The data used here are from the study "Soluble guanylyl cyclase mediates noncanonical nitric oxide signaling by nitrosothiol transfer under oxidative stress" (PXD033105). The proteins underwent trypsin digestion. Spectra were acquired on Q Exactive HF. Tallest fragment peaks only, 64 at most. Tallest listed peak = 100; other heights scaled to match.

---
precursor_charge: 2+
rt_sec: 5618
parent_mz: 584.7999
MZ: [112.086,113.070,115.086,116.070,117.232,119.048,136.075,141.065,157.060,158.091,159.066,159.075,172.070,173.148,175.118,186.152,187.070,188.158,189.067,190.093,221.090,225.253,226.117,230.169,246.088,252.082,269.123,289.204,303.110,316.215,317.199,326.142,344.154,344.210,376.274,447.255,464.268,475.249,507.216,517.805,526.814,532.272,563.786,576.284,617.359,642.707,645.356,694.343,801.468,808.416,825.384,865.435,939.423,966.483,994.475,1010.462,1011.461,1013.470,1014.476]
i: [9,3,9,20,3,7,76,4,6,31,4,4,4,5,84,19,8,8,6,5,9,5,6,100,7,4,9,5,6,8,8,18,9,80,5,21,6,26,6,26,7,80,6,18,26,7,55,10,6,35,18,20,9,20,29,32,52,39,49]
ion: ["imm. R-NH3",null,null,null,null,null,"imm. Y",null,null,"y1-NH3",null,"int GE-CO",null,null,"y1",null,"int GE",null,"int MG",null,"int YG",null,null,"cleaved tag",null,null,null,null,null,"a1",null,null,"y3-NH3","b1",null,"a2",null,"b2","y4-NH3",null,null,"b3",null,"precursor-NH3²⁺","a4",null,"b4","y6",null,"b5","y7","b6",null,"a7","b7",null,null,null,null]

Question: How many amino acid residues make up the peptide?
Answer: Length: 8 residues.

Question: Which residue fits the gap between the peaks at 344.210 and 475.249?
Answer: The distance between the peaks is 131.039, which fits the residue mass of methionine (M), 131.040.

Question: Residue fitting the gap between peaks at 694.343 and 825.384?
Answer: Difference 131.041, in line with methionine (M) (residue mass 131.040).

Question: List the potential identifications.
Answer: (+229.16)-NMGLYGER - almost certain

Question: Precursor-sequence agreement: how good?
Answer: By calculation the m/z is 584.8027, which means an error of -4.9 ppm.

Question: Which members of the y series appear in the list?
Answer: y1, y6 and y7.

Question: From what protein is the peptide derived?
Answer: Aspartate aminotransferase, mitochondrial (Got2, P05202, Mus musculus), residues 280 to 287 (other genes whose proteins hold it: 2).